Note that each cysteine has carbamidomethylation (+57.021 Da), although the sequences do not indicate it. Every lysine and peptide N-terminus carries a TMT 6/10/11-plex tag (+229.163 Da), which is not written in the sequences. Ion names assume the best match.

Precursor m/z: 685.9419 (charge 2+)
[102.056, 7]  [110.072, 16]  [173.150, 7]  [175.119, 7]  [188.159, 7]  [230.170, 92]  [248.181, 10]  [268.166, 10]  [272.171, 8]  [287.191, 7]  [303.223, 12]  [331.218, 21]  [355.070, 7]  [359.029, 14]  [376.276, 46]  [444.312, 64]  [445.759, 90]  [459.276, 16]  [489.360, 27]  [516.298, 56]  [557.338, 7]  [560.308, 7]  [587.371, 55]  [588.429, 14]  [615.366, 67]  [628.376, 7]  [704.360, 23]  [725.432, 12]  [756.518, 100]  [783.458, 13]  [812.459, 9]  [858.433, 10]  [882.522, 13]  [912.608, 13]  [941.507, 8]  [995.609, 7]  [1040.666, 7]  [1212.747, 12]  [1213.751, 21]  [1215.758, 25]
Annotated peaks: 756.518 is y(5); 230.170 is intact tag; 615.366 is b(4); 516.298 is b(3); 587.371 is a(4); 376.276 is y(1); 489.360 is y(2); 331.218 is b(1); 459.276 is b(2); 588.429 is y(3); 783.458 is b(6); 912.608 is y(7); 882.522 is b(7); 303.223 is a(1); 268.166 is internal VPA; 1040.666 is y(8); 995.609 is b(8)
Candidate: TQGVPAVLK
Match confidence: 99%
Modified residues: only the fixed ones | Molecular formula: C57[13C]8H113N13[15N]2O16 | Calculated monoisotopic mass: 1369.8699 Da | Precursor mass error: -0.5 ppm | Explained intensity: 60% | Bond coverage: 7 of 8 | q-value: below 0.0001 | From protein: Host cell factor 1 (Hcfc1, D3ZN95) | Species: Rattus norvegicus | Neutral mass: 1369.869 Da | Residues whose order the peaks leave open: P5-A6

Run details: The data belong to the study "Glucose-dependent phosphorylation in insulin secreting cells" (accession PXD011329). Sample organism: Rattus norvegicus. Sample details: strain: INS-1E; material: cell lysate; medium: Krebs-Ringer bicarbonate HEPES buffer; multiplexed conditions: high glucose 16.7 mM and low glucose 2.5 mM at 5, 30 and 60 min. Digestion protease: trypsin. What were the spectra measured on? LTQ Orbitrap Elite.